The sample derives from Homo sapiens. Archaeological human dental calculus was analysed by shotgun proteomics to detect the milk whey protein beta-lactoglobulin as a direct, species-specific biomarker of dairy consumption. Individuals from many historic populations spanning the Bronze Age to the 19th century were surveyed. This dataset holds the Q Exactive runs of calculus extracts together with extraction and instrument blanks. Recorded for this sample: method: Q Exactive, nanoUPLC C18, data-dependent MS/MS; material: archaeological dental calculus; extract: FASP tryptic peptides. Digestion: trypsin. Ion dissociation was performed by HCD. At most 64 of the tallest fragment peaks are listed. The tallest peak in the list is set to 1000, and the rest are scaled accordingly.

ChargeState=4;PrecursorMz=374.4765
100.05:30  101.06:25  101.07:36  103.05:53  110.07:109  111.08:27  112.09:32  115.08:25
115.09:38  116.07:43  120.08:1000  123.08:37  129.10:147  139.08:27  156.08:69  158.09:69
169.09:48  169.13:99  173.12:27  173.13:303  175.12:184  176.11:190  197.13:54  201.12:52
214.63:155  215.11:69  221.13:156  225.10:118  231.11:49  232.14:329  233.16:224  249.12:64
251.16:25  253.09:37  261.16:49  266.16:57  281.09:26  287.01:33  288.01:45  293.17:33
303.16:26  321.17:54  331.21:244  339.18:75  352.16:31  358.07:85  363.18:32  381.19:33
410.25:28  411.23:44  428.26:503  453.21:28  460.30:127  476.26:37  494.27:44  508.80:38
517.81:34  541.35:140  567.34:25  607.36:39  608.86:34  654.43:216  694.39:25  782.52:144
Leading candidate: IFTVN[+0.9840]HKLLPVGR (confidence 99%)
Chemical formula: C70H115N19O17; Calculated mass: 1493.8718 Da; Organism: Homo sapiens; Order taken from the database: I1-F2
Peak annotations: 175.12: y1, 232.14: y2, 331.21: y3, 428.26: y4, 214.63: y4^2, 541.35: y5, 654.43: y6, 782.52: y7, 460.30: y8^2, 517.81: y9^2, 567.34: y10^2, 261.16: b2, 158.09: y1-NH3, 215.11: y2-NH3, 410.25: y4-H2O, 411.23: y4-NH3, 608.86: y11-H2O^2, 233.16: a2, 169.13: PV-CO internal, 173.13: TV-CO internal, 197.13: PV internal, 201.12: TV internal, 221.13: FT-CO internal, 225.10: N[+0.9840]H-CO internal, 231.11: FT-H2O internal, 249.12: FT internal, 253.09: N[+0.9840]H internal, 266.16: HK internal, 352.16: VN[+0.9840]H internal, 381.19: N[+0.9840]HK internal, 453.21: TVN[+0.9840]H internal, 494.27: N[+0.9840]HKL internal, 110.07: immonium H, 112.09: immonium R-NH3, 120.08: immonium F